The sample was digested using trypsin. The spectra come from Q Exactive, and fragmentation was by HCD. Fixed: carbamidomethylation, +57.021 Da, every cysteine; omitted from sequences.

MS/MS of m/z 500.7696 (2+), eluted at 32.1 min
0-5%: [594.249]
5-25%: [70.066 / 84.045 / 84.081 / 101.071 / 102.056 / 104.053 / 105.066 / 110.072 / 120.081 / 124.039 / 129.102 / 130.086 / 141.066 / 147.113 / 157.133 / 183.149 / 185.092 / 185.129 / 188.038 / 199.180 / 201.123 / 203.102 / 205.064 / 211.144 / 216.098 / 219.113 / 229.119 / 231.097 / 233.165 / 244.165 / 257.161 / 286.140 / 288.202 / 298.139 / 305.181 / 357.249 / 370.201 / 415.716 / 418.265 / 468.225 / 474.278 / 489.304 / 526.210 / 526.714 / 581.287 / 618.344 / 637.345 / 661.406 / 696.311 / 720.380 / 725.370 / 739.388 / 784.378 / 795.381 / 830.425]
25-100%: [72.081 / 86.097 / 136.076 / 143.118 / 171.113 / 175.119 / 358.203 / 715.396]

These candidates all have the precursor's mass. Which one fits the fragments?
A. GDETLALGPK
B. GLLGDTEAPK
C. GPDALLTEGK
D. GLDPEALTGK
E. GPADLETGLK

The answer is GLDPEALTGK, option D. Matches among the b and y ions: 2 for A, 5 for B, 1 for C, 11 for D and 2 for E.

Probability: 99%
Labelled peaks: 70.066 = imm P; 84.045 = imm E-H2O; 84.081 = imm K-NH3; 86.097 = imm L/I; 102.056 = imm E; 129.102 = y1-H2O; 130.086 = y1-NH3; 143.118 = a2; 147.113 = y1; 157.133 = int AL-CO; 171.113 = b2; 185.129 = int AL; 201.123 = int LD-CO; 229.119 = int LD; 286.140 = b3; 298.139 = int PEA; 305.181 = y3; 358.203 = y7(2+); 415.716 = y8(2+); 418.265 = y4; 489.304 = y5; 618.344 = y6; 715.396 = y7; 830.425 = y8